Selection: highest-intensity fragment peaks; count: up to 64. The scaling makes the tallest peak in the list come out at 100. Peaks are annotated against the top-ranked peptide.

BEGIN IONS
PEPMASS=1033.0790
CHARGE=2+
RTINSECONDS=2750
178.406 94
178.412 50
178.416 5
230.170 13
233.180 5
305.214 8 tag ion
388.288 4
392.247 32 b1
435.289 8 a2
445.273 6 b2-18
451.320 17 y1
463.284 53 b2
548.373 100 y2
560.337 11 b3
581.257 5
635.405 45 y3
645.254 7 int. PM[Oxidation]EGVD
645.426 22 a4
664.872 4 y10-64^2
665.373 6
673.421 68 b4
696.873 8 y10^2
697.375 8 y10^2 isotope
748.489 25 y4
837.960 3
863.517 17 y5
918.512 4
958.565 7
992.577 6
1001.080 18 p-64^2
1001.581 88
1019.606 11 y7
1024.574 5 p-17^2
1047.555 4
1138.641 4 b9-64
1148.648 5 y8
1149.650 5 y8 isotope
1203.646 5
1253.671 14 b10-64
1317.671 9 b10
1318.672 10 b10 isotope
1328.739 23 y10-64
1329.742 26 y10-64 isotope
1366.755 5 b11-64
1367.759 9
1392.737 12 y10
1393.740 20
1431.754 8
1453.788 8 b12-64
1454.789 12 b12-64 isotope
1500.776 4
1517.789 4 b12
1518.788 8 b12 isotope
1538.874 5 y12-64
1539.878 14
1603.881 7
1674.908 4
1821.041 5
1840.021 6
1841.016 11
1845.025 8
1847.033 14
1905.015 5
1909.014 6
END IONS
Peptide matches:
* [TMTpro]-SAPLPM[Oxidation]EGVDISPK[TMTpro]: very high, 99%
Modified residues: a TMTpro tag on the N-terminus, oxidation on M6 and a TMTpro tag on K14 | Theoretical neutral mass: 2064.1422 Da | Share of listed intensity explained: 60% | Backbone bonds with an ion: 11 of 13 | From protein: Peptidyl-prolyl cis-trans isomerase FKBP4 (FKBP4, Q02790) | Location: 15-28 | Residues whose order the peaks leave open: P5-M6, G8-V9

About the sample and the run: The sample derives from Homo sapiens. Sample details: strain: HCT116; material: cell lysate; extract: soluble fraction after 48-58 °C heat gradient; multiplexed treatments: water control, O-acetyl-ADP-ribose, ADP-ribose, nicotinamide, NAD, AMP (1 mM each). Digestion enzyme: trypsin. Peptides were fragmented with HCD and the spectra were recorded on Orbitrap Fusion Lumos.